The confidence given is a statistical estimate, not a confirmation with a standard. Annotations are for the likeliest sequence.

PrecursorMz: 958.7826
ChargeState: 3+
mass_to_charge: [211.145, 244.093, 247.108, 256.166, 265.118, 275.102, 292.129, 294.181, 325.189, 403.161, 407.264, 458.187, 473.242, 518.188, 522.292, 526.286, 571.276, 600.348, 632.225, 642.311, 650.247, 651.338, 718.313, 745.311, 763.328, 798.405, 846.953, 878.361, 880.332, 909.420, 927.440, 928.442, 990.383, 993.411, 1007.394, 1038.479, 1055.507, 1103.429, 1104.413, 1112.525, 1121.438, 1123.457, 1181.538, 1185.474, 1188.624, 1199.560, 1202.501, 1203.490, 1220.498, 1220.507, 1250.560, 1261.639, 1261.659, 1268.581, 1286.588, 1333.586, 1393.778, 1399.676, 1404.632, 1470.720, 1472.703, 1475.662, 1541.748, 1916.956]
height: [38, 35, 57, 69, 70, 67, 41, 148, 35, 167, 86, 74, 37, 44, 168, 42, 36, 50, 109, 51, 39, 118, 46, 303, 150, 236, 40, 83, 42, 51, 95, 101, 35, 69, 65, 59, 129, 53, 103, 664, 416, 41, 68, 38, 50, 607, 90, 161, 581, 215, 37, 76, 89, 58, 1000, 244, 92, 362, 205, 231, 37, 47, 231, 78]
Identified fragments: 244.093 (int(QD)) | 256.166 (int(IAA)) | 265.118 (a_2) | 275.102 (b_2-H2O) | 292.129 (int(YQ)) | 294.181 (y_2) | 403.161 (b_3-H2O) | 407.264 (y_3) | 458.187 (int(DNID)) | 518.188 (b_4-H2O) | 522.292 (y_4) | 632.225 (b_5-H2O) | 650.247 (b_5) | 651.338 (y_5) | 745.311 (b_6-H2O) | 763.328 (b_6) | 798.405 (y_6) | 878.361 (b_7) | 927.440 (y_7) | 928.442 (y_7 isotope) | 990.383 (b_8-NH3) | 1007.394 (b_8) | 1038.479 (y_8-NH3) | 1055.507 (y_8) | 1103.429 (b_10-H2O) | 1104.413 (b_10-NH3) | 1112.525 (y_9) | 1121.438 (b_10) | 1181.538 (y_10-H2O) | 1199.560 (y_10) | 1202.501 (b_11-H2O) | 1203.490 (b_11-NH3) | 1220.507 (b_11) | 1268.581 (y_11-H2O) | 1286.588 (y_11) | 1333.586 (b_12) | 1399.676 (y_12) | 1404.632 (b_13) | 1470.720 (y_13) | 1475.662 (b_14) | 1541.748 (y_14)
Match: EYQDNIDEGGVIAALSSGQEFEDLFK
Estimated probability: 0.99
PTMs: none
Chemical formula: C126H188N30O47
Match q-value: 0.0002
Organism: Sordaria macrospora
Order taken from the database: E1-N5, F25-K26

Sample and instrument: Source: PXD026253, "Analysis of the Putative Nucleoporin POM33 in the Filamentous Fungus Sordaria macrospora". The material is from Sordaria macrospora. Peptides were generated by digestion with trypsin. Source instrument: Q Exactive HF. The software merged each recognised isotope cluster into one peak at charge 1.